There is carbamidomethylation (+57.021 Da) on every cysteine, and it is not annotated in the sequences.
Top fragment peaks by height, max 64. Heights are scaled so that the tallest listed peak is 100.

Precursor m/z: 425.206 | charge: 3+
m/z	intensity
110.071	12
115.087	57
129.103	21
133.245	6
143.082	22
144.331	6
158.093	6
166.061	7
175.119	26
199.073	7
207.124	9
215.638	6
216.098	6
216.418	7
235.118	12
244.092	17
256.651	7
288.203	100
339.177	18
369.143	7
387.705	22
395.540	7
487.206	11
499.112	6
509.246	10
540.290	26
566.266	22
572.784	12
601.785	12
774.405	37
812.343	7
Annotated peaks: 175.119: y1 +R; 288.203: y2 +I; 540.290: y4 +HD; 339.177: y5^2 +H; 774.405: y6 +P; 387.705: y6^2; 509.246: y8^2 +EN; 566.266: y9^2 +N; 601.785: y10^2 +A; 143.082: b2 +AA; 158.093: y1-NH3; 369.143: b4-NH3; 115.087: a2; 207.124: int PH-CO; 216.098: int NE-CO; 235.118: int PH; 244.092: int NE; 487.206: int PHHD; 110.071: imm H
Interpretation: AANENPHHDIR
Probability: 0.99
Modifications: none
Elemental formula: C52H80N20O18
Calculated mass: 1272.5959 Da
Matched intensity: 82%
Cleavages seen: 8 of 10
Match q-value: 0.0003
From protein: Zinc finger CCHC domain-containing protein 7 (ZCCHC7, Q8N3Z6)
Residues: 418-428
Organism: Homo sapiens
Precursor neutral mass: 1272.596 Da

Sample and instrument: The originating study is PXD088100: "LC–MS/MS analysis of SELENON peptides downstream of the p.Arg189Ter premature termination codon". Biological source: Homo sapiens. Recorded for this sample: strain: HEK293; material: cultured cells; genotype: expressing SELENON R189* nonsense variant (FLAG-tagged); treatment: sodium selenite; dose: 1 µM; extract: whole-cell lysate, gel-separated. The digesting enzyme was trypsin. The instrument was Q Exactive, and the fragmentation method was HCD.